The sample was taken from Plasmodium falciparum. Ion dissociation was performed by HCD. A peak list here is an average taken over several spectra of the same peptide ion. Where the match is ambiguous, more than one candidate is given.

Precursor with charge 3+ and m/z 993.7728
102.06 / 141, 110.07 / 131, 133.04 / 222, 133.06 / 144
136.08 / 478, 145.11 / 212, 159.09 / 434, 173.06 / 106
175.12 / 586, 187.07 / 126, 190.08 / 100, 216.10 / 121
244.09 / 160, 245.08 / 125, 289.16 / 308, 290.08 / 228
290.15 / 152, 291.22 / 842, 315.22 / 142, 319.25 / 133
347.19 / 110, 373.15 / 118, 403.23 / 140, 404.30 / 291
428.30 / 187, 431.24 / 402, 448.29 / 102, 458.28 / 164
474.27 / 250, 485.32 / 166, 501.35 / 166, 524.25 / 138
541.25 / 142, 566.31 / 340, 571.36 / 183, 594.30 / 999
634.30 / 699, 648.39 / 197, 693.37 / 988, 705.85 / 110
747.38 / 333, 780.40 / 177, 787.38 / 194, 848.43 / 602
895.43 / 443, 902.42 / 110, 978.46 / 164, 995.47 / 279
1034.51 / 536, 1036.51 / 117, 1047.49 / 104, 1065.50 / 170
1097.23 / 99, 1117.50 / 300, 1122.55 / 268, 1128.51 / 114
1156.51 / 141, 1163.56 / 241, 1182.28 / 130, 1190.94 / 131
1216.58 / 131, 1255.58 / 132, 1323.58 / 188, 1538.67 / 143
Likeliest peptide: (itraq4)-TANYVSDTC(cam)VGEGGTC(cam)EWTIC(cam)ALDR
Estimated probability: 99%
Formula: C120[13C]3H191N34[15N]O45S3
Backbone bonds with an ion: 18 of 24
Order not shown by the fragments: T1-N3, T8-C9, G11-E12, G13-T15
Fragment ions:
175.12,y1+
290.15,y2+
403.23,y3+
474.27,y4+
634.30,y5+
747.38,y6+
848.43,y7+
1034.51,y8+
1163.56,y9+
1323.58,y10+
1538.67,y13+
431.24,b3+
594.30,b4+
693.37,b5+
780.40,b6+
895.43,b7+
1156.51,b9+
1255.58,b10+
978.46,b8-H2O+
566.31,a4+
1128.51,a9+
187.07,int. GE
216.10,int. GGT
244.09,int. GEG
290.08,int. C(cam)E
102.06,imm(E)
133.04,imm(C(cam))
136.08,imm(Y)
159.09,imm(W)
145.11,whole tag